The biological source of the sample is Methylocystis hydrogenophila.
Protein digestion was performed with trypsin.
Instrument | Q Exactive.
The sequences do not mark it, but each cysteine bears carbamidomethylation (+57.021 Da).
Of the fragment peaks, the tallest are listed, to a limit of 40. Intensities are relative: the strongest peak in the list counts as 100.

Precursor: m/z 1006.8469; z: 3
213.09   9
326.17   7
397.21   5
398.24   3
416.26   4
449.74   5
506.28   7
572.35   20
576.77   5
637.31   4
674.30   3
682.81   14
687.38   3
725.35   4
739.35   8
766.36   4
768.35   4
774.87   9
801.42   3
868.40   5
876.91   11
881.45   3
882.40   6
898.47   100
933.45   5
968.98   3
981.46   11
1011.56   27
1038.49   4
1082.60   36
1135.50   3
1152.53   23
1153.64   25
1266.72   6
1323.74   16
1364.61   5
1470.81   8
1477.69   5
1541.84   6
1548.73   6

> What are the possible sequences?
PATHVMMNVGNPDIAFGLAALPNDGVGLAR
Probability correct: 99%

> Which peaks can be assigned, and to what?
213.09: int(PD), 326.17: int(PDI), 397.21: int(PDIA), 416.26: y4, 449.74: y9++, 506.28: b5, 572.35: y6, 576.77: b11++, 637.31: b6, 674.30: b13-NH3++, 682.81: b13++, 687.38: y7, 739.35: b14++, 766.36: b15-NH3++, 768.35: b7, 774.87: b15++, 801.42: y8, 868.40: b17-NH3++, 876.91: b17++, 881.45: y9-NH3, 882.40: b8, 898.47: y9, 933.45: b18++, 968.98: b19++, 981.46: b9, 1011.56: y10, 1038.49: b10, 1082.60: y11, 1135.50: b11-NH3, 1152.53: b11, 1153.64: y12, 1266.72: y13, 1323.74: y14, 1364.61: b13, 1470.81: y15, 1477.69: b14, 1541.84: y16, 1548.73: b15

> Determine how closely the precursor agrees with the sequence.
Computed m/z 1006.8478, giving -0.9 ppm error.

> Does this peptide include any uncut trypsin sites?
No, none.